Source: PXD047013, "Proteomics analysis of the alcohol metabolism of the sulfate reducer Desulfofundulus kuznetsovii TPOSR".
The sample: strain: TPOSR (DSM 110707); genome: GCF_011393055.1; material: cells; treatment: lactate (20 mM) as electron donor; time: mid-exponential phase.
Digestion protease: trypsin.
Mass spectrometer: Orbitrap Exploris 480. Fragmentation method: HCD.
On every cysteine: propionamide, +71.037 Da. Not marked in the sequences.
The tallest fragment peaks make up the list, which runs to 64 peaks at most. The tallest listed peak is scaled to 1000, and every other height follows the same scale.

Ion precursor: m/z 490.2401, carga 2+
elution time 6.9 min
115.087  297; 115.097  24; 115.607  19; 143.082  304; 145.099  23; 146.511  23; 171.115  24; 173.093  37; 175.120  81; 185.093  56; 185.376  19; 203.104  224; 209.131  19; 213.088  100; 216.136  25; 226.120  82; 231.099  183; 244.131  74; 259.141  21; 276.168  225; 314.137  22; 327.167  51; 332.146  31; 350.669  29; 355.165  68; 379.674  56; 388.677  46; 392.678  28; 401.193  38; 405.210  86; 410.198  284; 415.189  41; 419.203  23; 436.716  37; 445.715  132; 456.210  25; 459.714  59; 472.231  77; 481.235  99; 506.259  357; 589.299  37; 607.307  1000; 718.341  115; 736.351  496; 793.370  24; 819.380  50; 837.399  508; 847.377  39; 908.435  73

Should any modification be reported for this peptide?
No reportable modification.

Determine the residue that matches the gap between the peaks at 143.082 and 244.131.
The gap is 101.049, which matches threonine (T), residue mass 101.048.

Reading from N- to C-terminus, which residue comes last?
It is arginine (R).

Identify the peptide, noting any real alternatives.
AATETTETR 0.99

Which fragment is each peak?
| m/z | ion |
|---|---|
| 175.12 | y1 |
| 276.17 | y2 |
| 405.21 | y3 |
| 506.26 | y4 |
| 607.31 | y5 |
| 736.35 | y6 |
| 837.40 | y7 |
| 419.20 | y7++ |
| 908.44 | y8 |
| 143.08 | b2 |
| 244.13 | b3 |
| 259.14 | y2-NH3 |
| 589.30 | y5-H2O |
| 718.34 | y6-H2O |
| 410.20 | y7-H2O++ |
| 445.72 | y8-H2O++ |
| 226.12 | b3-H2O |
| 355.17 | b4-H2O |
| 456.21 | b5-H2O |
| 115.09 | a2 |
| 216.14 | a3 |
| 481.24 | precursor-H2O++ |
| 145.10 | int. AT-CO |
| 173.09 | int. AT |
| 185.09 | int. TT-H2O |
| 203.10 | int. TT |
| 213.09 | int. TE-H2O |
| 231.10 | int. TE |
| 314.14 | int. TET-H2O |
| 332.15 | int. TET |